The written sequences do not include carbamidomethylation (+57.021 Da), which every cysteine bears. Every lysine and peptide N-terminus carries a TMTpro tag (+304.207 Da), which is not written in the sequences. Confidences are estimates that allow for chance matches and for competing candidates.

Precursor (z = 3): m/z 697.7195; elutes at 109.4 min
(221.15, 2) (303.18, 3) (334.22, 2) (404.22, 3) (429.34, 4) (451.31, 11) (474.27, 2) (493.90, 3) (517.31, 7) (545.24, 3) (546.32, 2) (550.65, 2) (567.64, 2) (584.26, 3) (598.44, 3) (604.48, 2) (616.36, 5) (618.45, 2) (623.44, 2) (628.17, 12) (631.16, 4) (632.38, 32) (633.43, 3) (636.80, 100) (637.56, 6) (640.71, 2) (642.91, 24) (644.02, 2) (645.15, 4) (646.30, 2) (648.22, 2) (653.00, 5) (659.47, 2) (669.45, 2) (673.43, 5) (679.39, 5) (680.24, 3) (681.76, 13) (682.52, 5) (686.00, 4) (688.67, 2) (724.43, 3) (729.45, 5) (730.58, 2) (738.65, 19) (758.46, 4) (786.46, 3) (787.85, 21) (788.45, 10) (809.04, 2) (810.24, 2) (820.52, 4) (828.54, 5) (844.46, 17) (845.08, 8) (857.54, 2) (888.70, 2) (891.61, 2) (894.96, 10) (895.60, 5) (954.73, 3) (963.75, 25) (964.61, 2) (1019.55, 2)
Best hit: APVGEVENYVIVLTHF
Conf.: highly likely
Modifications: only the fixed ones; Molecular formula: C92[13C]7H152N20[15N]2O27; Calculated monoisotopic mass: 2090.1373 Da; Precursor error: -0.3 ppm; Bond coverage: 9 of 15; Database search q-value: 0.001; Protein's organism: Homo sapiens; Peptide ends: one end was not made by the enzyme; Order not shown by the fragments: A1-E5, E7-Y9
Peaks accounted for: 303.18 (y2), 404.22 (y3), 517.31 (y4), 598.44 (y5-H2O), 616.36 (y5), 632.38 (b9 2+), 681.76 (b10 2+), 729.45 (y6), 730.58 (y6 13C), 738.65 (b11 2+), 758.46 (b5), 787.85 (b12 2+), 828.54 (y7), 844.46 (b13 2+), 857.54 (b6), 894.96 (b14 2+), 963.75 (b15 2+)

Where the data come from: The sample was sourced from Homo sapiens. Sample details: material: retina (macular punch inferior to fovea); mixed in multiplex: post-mortem interval 12 h and 18 h, 7 donors; fraction: high pH fraction 27% acetonitrile. The digesting enzyme was trypsin. Setup: Orbitrap Eclipse, CID. MS2 resolution: low (0.5 m/z tolerance).